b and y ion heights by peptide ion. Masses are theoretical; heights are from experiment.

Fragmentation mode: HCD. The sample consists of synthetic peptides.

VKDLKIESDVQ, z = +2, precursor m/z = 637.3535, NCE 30
<peaks>
147.076/999 <y(1)>;
228.171/120 <b(2)>;
246.145/190 <y(2)>;
343.198/110 <b(3)>;
448.204/40 <y(4)>;
456.282/80 <b(4)>;
457.271/30 <b(8)^2>;
514.785/300 <b(9)^2>;
564.319/100 <b(10)^2>;
577.246/30 <y(5)>;
587.819/120 <y(10)^2>;
690.330/40 <y(6)>;
697.461/90 <b(6)>;
818.425/80 <y(7)>;
826.503/80 <b(7)>;
913.535/40 <b(8)>;
931.509/60 <y(8)>;
1028.562/270 <b(9)>;
1046.536/230 <y(9)>;
1127.631/370 <b(10)>
</peaks>

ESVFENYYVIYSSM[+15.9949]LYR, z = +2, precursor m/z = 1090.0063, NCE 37
<peaks>
175.119/999 <y(1)>;
217.082/655 <b(2)>;
316.150/620 <b(3)>;
338.182/413 <y(2)>;
451.266/379 <y(3)>;
463.219/207 <b(4)>;
592.261/69 <b(5)>;
598.302/34 <y(4)>;
685.334/241 <y(5)>;
706.304/34 <b(6)>;
772.366/517 <y(6)>;
869.368/138 <b(7)>;
935.429/964 <y(7)>;
1048.513/930 <y(8)>;
1147.582/586 <y(9)>;
1310.645/551 <y(10)>;
1473.708/172 <y(11)>;
1587.751/138 <y(12)>
</peaks>

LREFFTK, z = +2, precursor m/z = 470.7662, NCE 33
<peaks>
147.113/739 <y(1)>;
248.160/430 <y(2)>;
270.192/90 <b(2)>;
273.655/10 <b(4)^2>;
395.229/60 <y(3)>;
397.713/90 <b(6)^2>;
399.235/180 <b(3)>;
414.224/20 <y(6)^2>;
542.297/40 <y(4)>;
546.303/709 <b(4)>;
671.340/70 <y(5)>;
693.372/999 <b(5)>;
794.420/410 <b(6)>;
827.441/20 <y(6)>
</peaks>

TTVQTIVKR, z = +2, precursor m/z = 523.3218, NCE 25
<peaks>
175.119/110 <y(1)>;
203.103/380 <b(2)>;
302.171/60 <b(3)>;
303.214/90 <y(2)>;
372.740/140 <y(6)^2>;
402.282/170 <y(3)>;
422.274/999 <y(7)^2>;
430.230/100 <b(4)>;
472.798/360 <y(8)^2>;
515.366/200 <y(4)>;
531.277/60 <b(5)>;
616.414/619 <y(5)>;
644.361/20 <b(6)>;
743.430/20 <b(7)>;
744.473/759 <y(6)>;
843.541/480 <y(7)>;
944.589/30 <y(8)>
</peaks>

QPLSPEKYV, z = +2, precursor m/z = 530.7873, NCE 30
<peaks>
118.086/290 <y(1)>;
226.119/420 <b(2)>;
281.150/200 <y(2)>;
339.203/150 <b(3)>;
409.245/210 <y(3)>;
426.235/300 <b(4)>;
466.758/999 <y(8)^2>;
635.340/959 <y(5)>;
722.372/989 <y(6)>;
780.425/100 <b(7)>;
835.456/180 <y(7)>;
943.488/180 <b(8)>
</peaks>

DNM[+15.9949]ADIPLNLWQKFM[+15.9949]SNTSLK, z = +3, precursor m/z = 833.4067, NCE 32
<peaks>
147.113/90 <y(1)>;
230.077/320 <b(2)>;
260.197/70 <y(2)>;
347.229/90 <y(3)>;
377.113/460 <b(3)>;
448.150/110 <b(4)>;
448.277/50 <y(4)>;
536.279/50 <y(9)^2>;
562.320/30 <y(5)>;
563.177/170 <b(5)>;
600.308/20 <y(10)^2>;
649.352/120 <y(6)>;
676.261/50 <b(6)>;
693.348/80 <y(11)^2>;
749.890/40 <y(12)^2>;
796.387/80 <y(7)>;
806.911/140 <y(13)^2>;
863.453/60 <y(14)^2>;
911.980/999 <y(15)^2>;
925.434/30 <b(15)^2>;
943.455/180 <y(8)>;
968.522/220 <y(16)^2>;
1026.035/180 <y(17)^2>;
1061.554/150 <y(18)^2>;
1071.550/150 <y(9)>;
1135.071/20 <y(19)^2>;
1199.609/130 <y(10)>;
1385.688/120 <y(11)>;
1498.772/30 <y(12)>;
1612.815/30 <y(13)>;
1725.899/20 <y(14)>
</peaks>

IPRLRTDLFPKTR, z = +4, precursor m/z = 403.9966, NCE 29
<peaks>
175.119/50 <y(1)>;
251.161/320 <y(4)^2>;
276.167/240 <y(2)>;
284.840/50 <b(7)^3>;
318.719/10 <b(5)^2>;
324.695/20 <y(5)^2>;
381.237/60 <y(6)^2>;
426.756/999 <b(7)^2>;
483.298/659 <b(8)^2>;
489.274/50 <y(8)^2>;
500.632/110 <y(12)^3>;
501.314/519 <y(4)>;
556.832/519 <b(9)^2>
</peaks>

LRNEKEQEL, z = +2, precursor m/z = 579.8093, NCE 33
<peaks>
132.102/232 <y(1)>;
261.145/93 <y(2)>;
270.192/186 <b(2)>;
321.190/70 <b(5)^2>;
384.235/116 <b(3)>;
385.711/302 <b(6)^2>;
389.203/93 <y(3)>;
449.741/651 <b(7)^2>;
513.278/906 <b(4)>;
514.262/999 <b(8)^2>;
518.246/46 <y(4)>;
523.267/929 <y(8)^2>;
641.373/859 <b(5)>;
646.341/70 <y(5)>;
770.416/859 <b(6)>;
889.426/70 <y(7)>;
898.474/534 <b(7)>;
1027.517/70 <b(8)>;
1045.527/93 <y(8)>
</peaks>

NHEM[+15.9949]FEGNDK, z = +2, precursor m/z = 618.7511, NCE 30
<peaks>
147.113/360 <y(1)>;
252.109/999 <b(2)>;
262.140/250 <y(2)>;
376.183/60 <y(3)>;
381.152/300 <b(3)>;
433.204/390 <y(4)>;
528.187/90 <b(4)>;
561.730/649 <y(9)^2>;
562.247/310 <y(5)>;
675.255/70 <b(5)>;
709.315/230 <y(6)>;
804.298/190 <b(6)>;
856.351/260 <y(7)>;
985.393/609 <y(8)>;
1090.389/70 <b(9)>
</peaks>

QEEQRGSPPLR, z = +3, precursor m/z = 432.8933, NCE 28
<peaks>
175.119/240 <y(1)>;
193.132/10 <y(3)^2>;
241.658/430 <y(4)^2>;
258.108/50 <b(2)>;
285.174/20 <y(5)^2>;
288.203/40 <y(2)>;
385.256/649 <y(3)>;
387.151/40 <b(3)>;
391.735/270 <y(7)^2>;
408.186/10 <b(7)^2>;
455.764/599 <y(8)^2>;
482.309/999 <y(4)>;
520.286/819 <y(9)^2>;
561.781/20 <b(10)^2>;
569.341/50 <y(5)>;
584.807/360 <y(10)^2>;
626.362/100 <y(6)>
</peaks>

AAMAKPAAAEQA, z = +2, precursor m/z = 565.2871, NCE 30
<peaks>
143.081/380 <b(2)>;
218.114/549 <y(2)>;
274.122/420 <b(3)>;
321.176/40 <b(7)^2>;
345.159/390 <b(4)>;
347.156/70 <y(3)>;
356.694/40 <b(8)^2>;
392.213/140 <b(9)^2>;
418.193/60 <y(4)>;
456.734/290 <b(10)^2>;
473.254/110 <b(5)>;
560.267/859 <y(6)>;
570.307/140 <b(6)>;
641.344/350 <b(7)>;
657.320/250 <y(7)>;
712.381/549 <b(8)>;
783.418/999 <b(9)>;
785.415/140 <y(8)>;
856.452/170 <y(9)>;
912.461/989 <b(10)>;
987.493/160 <y(10)>
</peaks>

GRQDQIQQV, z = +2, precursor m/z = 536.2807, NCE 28
<peaks>
118.086/50 <y(1)>;
214.130/30 <b(2)>;
246.145/270 <y(2)>;
293.141/70 <b(5)^2>;
342.188/30 <b(3)>;
349.683/110 <b(6)^2>;
374.203/60 <y(3)>;
413.712/190 <b(7)^2>;
457.215/140 <b(4)>;
477.741/200 <b(8)^2>;
487.287/10 <y(4)>;
585.274/529 <b(5)>;
698.358/829 <b(6)>;
826.417/999 <b(7)>;
954.475/110 <b(8)>
</peaks>